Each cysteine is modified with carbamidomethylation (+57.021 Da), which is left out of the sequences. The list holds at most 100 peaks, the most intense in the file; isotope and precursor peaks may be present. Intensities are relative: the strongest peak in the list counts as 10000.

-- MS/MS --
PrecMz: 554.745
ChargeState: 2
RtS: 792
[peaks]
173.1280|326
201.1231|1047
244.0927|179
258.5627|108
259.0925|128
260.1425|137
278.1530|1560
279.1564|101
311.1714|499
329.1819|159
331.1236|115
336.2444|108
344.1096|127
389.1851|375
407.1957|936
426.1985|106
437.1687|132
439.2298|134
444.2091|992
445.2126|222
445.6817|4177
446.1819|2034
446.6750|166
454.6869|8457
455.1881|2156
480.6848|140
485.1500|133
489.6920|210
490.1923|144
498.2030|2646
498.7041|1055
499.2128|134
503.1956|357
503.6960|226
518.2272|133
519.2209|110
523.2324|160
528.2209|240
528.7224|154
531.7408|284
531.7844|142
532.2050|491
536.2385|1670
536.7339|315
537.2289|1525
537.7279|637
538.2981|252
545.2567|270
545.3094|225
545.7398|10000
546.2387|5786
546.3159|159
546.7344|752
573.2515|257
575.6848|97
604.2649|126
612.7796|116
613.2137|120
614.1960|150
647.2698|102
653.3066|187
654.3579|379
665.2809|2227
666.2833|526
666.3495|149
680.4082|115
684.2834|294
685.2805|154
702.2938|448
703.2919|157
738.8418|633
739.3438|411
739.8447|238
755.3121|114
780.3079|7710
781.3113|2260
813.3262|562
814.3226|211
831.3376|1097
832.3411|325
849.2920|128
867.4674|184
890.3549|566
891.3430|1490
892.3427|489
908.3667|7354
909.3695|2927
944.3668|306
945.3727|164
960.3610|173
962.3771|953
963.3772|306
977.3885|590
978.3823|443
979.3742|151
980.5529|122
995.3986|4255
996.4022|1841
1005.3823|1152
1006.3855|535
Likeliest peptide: LSQDEEEMK - confident, 99%
Modifications: none; Calculated mass: 1107.4754 Da; Explained intensity: 87%; Cleavages seen: 8 of 8; From protein: Probable malate:quinone oxidoreductase 1 (mqo1, P65421)
Interpreted peaks:
a2	173.1280
b2	201.1231
internal QD	244.0927
internal EE	259.0925
y2-H2O	260.1425
y2	278.1530
y2 isotope	279.1564
b3-H2O	311.1714
b3	329.1819
internal SQD	331.1236
y3-H2O	389.1851
y3	407.1957
b4-H2O	426.1985
b4	444.2091
b4 isotope	445.2126
y7-H2O++	445.6817
y7-H2O++ isotope	446.1819
y7++	454.6869
y7++ isotope	455.1881
y8-NH3++	489.6920
y8-NH3++ isotope	490.1923
y8++	498.2030
y8++ isotope	498.7041
y4-H2O	518.2272
y4	536.2385
a5	545.2567
precursor-H2O++	545.7398
precursor-H2O++ isotope	546.2387
b5	573.2515
y5-H2O	647.2698
y5	665.2809
y5 isotope	666.2833
b6-H2O	684.2834
b6-H2O isotope	685.2805
b6	702.2938
b6 isotope	703.2919
y6	780.3079
y6 isotope	781.3113
b7-H2O	813.3262
b7-H2O isotope	814.3226
b7	831.3376
b7 isotope	832.3411
y7-H2O	890.3549
y7-NH3	891.3430
y7-NH3 isotope	892.3427
y7	908.3667
y7 isotope	909.3695
b8-H2O	944.3668
b8-H2O isotope	945.3727
b8	962.3771
b8 isotope	963.3772
y8-H2O	977.3885
y8	995.3986
y8 isotope	996.4022

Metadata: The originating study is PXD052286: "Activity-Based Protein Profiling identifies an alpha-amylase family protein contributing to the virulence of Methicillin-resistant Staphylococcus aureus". Species of origin: Staphylococcus aureus. Activity-based protein profiling was used to find active retaining glycosidases in methicillin-resistant Staphylococcus aureus as possible drug targets. Live USA300 JE2 cells were labelled with a cocktail of three biotinylated glycosidase probes or with DMSO vehicle, in three biological replicates, and the probe-bound proteins were enriched on streptavidin and identified by LC-MS/MS. Candidate enzymes were then tested by CRISPRi silencing for growth, biofilm formation and virulence. Sample details: strain: USA300 JE2; material: cells; medium: tryptic soy agar with 100 mM MgCl2; time: 24 h growth; extract: streptavidin enrichment of probe-labelled proteins. Digestion of the proteins employed trypsin. Setup: LTQ Orbitrap, CID.